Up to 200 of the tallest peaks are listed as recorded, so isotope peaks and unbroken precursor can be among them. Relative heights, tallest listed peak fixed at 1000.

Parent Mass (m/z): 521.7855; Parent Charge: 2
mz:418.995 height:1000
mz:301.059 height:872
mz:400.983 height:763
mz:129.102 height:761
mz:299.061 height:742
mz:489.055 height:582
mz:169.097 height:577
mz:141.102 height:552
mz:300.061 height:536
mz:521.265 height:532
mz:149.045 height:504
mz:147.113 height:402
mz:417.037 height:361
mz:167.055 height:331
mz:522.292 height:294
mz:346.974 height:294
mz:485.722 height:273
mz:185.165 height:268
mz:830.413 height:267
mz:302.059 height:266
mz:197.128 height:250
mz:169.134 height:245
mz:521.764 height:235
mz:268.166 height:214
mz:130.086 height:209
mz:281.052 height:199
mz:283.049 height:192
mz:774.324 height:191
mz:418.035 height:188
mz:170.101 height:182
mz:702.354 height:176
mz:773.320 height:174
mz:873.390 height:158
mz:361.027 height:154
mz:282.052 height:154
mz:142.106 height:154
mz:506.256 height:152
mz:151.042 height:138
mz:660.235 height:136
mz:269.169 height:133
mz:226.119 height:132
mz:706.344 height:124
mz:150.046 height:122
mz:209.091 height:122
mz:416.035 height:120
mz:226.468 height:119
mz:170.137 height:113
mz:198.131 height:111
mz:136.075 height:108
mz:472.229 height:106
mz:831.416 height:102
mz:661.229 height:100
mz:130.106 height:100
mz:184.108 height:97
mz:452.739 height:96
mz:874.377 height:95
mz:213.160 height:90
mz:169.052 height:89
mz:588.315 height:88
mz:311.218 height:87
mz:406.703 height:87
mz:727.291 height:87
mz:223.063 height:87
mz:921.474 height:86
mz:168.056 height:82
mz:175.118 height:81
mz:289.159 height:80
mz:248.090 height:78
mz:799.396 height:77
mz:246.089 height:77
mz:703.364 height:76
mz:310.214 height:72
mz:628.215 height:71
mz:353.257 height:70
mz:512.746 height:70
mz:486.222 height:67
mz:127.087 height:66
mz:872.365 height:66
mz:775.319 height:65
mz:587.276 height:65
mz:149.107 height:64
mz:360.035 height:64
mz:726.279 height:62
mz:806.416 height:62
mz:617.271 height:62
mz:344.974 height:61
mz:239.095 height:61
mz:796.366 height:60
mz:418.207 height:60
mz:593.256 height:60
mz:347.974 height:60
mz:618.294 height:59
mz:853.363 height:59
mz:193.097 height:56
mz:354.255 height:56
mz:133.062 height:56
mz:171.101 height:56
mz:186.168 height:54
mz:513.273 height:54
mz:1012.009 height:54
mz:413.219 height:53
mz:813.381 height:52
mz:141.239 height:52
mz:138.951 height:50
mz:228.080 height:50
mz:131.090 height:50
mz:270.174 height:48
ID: VIQNGLENR [0.90]
Modifications: none; Formula: C43H75N15O15; Explained intensity: 8%; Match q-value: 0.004; Precursor neutral mass: 1041.556 Da
Ion assignments: 175.118 is y1 | 185.165 is a2 | 186.168 is a2 iso1 | 213.160 is b2 | 289.159 is y2 | 406.703 is y7-H2O^2 | 418.207 is y3 | 513.273 is precursor-NH3^2 | 588.315 is y5 | 702.354 is y6 | 813.381 is y7-NH3 | 830.413 is y7 | 831.416 is y7 iso1

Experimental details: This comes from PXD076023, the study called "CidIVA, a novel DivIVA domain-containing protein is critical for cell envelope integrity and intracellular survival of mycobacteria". Recorded for this sample: organism: Mycobacterium smegmatis; material: cell lysate immunoprecipitate; treatment: anti-FLAG pull-down; time: 12 h growth. Peptides were produced with trypsin as the protease. Data were collected with HCD fragmentation on orbitrap.